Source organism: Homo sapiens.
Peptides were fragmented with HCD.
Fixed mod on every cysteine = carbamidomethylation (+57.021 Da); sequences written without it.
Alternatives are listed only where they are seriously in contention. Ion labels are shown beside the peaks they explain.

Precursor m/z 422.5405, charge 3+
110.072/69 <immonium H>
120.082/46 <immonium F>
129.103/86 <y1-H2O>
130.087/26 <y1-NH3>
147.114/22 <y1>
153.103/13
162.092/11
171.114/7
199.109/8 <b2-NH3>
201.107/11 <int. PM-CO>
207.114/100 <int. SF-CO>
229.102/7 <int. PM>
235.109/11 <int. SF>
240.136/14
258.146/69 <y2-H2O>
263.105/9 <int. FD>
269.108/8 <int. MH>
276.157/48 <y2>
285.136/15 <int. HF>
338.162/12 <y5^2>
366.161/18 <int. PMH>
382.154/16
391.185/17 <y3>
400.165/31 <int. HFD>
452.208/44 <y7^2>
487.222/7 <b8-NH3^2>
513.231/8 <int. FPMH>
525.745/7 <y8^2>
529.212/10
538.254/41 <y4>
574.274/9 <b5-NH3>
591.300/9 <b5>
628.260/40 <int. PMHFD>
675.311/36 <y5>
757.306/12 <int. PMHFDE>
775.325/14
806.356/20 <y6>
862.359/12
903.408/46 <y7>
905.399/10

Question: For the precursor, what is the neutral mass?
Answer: Mass (neutral) 1264.600 Da, computed as (m/z − 1.00728) × 3.

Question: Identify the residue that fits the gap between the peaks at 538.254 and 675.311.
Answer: The two peaks differ by 137.057; this matches histidine (H), residue mass 137.059.

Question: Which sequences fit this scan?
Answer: {"KSFPMHFDEK": "99%"}

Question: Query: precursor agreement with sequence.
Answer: Compared with the calculated m/z (422.5376), the error amounts to +6.8 ppm.

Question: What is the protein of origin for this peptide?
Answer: ERO1-like protein beta (ERO1B, Q86YB8), residues 351 to 360.

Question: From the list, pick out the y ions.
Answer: y1, y2, y3, y4, y5, y6, y7 and y8.

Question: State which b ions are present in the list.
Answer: b5.